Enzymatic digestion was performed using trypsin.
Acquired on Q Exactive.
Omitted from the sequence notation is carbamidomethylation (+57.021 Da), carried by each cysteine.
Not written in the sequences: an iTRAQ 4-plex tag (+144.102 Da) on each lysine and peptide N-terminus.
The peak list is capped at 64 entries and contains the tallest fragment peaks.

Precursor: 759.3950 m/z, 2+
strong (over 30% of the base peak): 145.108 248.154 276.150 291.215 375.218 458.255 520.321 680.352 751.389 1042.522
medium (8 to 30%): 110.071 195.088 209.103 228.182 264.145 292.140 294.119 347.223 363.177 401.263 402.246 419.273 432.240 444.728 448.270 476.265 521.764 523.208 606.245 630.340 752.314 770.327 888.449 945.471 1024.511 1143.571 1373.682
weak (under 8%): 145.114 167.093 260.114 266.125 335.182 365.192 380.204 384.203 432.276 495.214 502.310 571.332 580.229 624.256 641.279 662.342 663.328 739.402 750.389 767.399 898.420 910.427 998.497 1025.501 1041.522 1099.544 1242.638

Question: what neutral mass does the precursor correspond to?
1516.775 Da; that is (m/z − 1.00728) times 2.

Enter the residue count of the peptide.
Length: 11 residues.

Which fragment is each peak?
291.22 y1, 419.27 y2, 520.32 y3, 680.35 y4, 751.39 y5, 888.45 y6, 444.73 y6^2, 945.47 y7, 1042.52 y8, 521.76 y8^2, 1143.57 y9, 1242.64 y10, 276.15 b1, 375.22 b2, 476.27 b3, 630.34 b5, 767.40 b6, 384.20 b6^2, 401.26 y2-18, 402.25 y2-17, 502.31 y3-18, 662.34 y4-18, 663.33 y4-17, 1024.51 y8-18, 1025.50 y8-17, 458.26 b3-18, 248.15 a1, 347.22 a2, 448.27 a3, 739.40 a6, 750.39 precursor-18^2, 167.09 internal GH-28, 195.09 internal GH, 209.10 internal HA, 266.13 internal GHA, 292.14 internal PGH, 363.18 internal PGHA, 523.21 internal PGHAC, 624.26 internal PGHACT, 110.07 imm. H, 145.11 tag ion

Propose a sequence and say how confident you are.
1. MVTPGHACTQK (0.99)

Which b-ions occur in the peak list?
b1, b2, b3, b5 and b6.